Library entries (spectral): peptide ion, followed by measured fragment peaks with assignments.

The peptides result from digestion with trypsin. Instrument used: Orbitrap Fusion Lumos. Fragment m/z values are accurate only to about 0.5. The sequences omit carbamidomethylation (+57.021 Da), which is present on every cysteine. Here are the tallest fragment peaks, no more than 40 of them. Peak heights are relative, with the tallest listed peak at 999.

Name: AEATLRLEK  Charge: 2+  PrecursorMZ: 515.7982
155.03 24
173.07 179 a2
201.12 218 b2
272.27 52 b3
373.24 26 b4
380.48 55 y6++
398.08 33
406.88 48
415.96 285 y7++
471.47 139 y8-H2O++
472.29 23
480.55 195 y8++
498.05 67
507.00 149 parent-H2O++
545.45 76 y4
609.45 22
610.44 39
613.42 26
631.47 24
640.53 22 y5-H2O
642.37 56 b6
656.37 22
658.46 161 y5
681.45 23
684.44 71
702.49 71
727.56 24 a7
741.65 25
742.50 35 y6-NH3
755.57 49 b7
759.52 381 y6
795.50 80
812.55 127 y7-H2O
813.56 49
830.51 999 y7
856.60 47 a8
884.52 248 b8
902.61 58
941.58 30 y8-H2O
959.58 73 y8
Chance of being right: 99%

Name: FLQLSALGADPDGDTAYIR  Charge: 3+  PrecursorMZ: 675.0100
213.83 60
233.98 60
242.81 44
244.78 57
261.83 44 y4++
385.49 70
389.80 159
401.61 65
451.53 85 b9++ or y3
486.56 45
495.64 134 y9-H2O++
504.46 604 y9++ or y4-H2O
505.15 235
513.49 49
522.49 101 y4
529.40 83
553.42 44
562.47 65
571.45 45 b5-H2O
589.49 49 b5
623.57 261 y5
628.43 44
639.51 52
642.56 133 b6-H2O
660.51 136 b6
738.53 147 y6
756.56 54 b7-NH3
773.59 71 b7
795.53 444 y7
812.57 50 b8-H2O
830.55 77 b8
849.57 52
866.30 59
892.52 68 y8-H2O
910.53 487 y8
958.28 43
989.58 131 y9-H2O
1007.55 999 y9
1122.58 146 y10
1250.62 100 y12
Chance of being right: 99%

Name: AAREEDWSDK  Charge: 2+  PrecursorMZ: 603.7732
244.23 38 y2-H2O
262.19 147 y2
349.26 125 y3
415.90 60
439.95 45
517.36 43 y4-H2O
535.37 450 y4
551.59 49
557.38 89 b5
559.84 39
574.28 42
575.57 134
581.63 215
586.39 70
595.02 303 parent-H2O++
597.23 139
650.31 64 y5
672.35 999 b6
686.55 73
718.54 77
751.04 165
779.34 41 y6
783.13 161
783.69 71
798.41 45
807.61 162
816.37 67
830.52 38 a7
839.56 176
858.42 295 b7
908.40 69 y7
915.43 48
917.48 111 a8
927.45 101 b8-H2O
945.45 364 b8
988.49 39
1042.44 45 b9-H2O
1047.49 43 y8-NH3
1060.47 859 b9
1078.50 167
Chance of being right: 99%

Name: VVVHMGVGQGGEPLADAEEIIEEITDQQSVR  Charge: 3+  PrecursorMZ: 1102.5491
397.23 175
498.28 90
617.43 367 y5
682.44 89
722.50 201 b7
726.37 138
732.42 319 y6
809.74 88 b17++
833.47 567 y7
839.50 95
853.56 83
865.55 88
874.56 109
907.52 163 b9
929.70 123 b19-H2O++ or y16-NH3++
938.57 227
946.53 448 y8
952.52 84
964.53 84 b10
994.79 80 b20++
1057.60 107 y9-H2O
1075.57 507 y9
1150.62 999 b12
1186.51 167
1204.63 660 y10
1299.75 99 y11-H2O
1317.75 709 y11
1360.80 293 b14
1365.61 97
1430.75 354 y12
1432.96 95
1445.67 84
1521.67 143
1546.83 160 b16
1559.88 163 y13
1617.80 156 b17
1688.83 105 y14
1746.81 95 b18
1874.94 262 y16
1988.30 102
Chance of being right: 99%

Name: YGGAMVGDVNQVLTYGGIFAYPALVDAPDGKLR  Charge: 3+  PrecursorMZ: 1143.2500
278.16 37 b3
404.29 46
473.32 131 y4
480.22 47 b5
551.33 38 a6
579.33 54 b6
596.31 44
626.45 104 y12++
685.47 107 y6
694.55 49
703.56 50
707.86 41 y13++
751.40 37 b8
756.49 294 y7
776.19 62
813.69 36 b16++
842.09 49 b17++
871.50 173 y8
970.63 152 y9
1075.53 39 b11-NH3
1083.67 92 y10
1092.51 80 b11
1154.72 86 y11
1173.67 37
1191.60 99 b12
1234.75 52 y12-NH3
1251.77 999 y12
1287.77 38 b13-NH3
1304.69 90 b13
1387.69 77
1405.79 52 b14
1414.81 264 y13
1425.96 70
1474.98 35 y28++
1485.84 193 y14
1632.90 246 y15
1664.87 50 b17-H2O
1682.88 76 b17
1802.99 58 y17
1860.02 144 y18
Chance of being right: 99%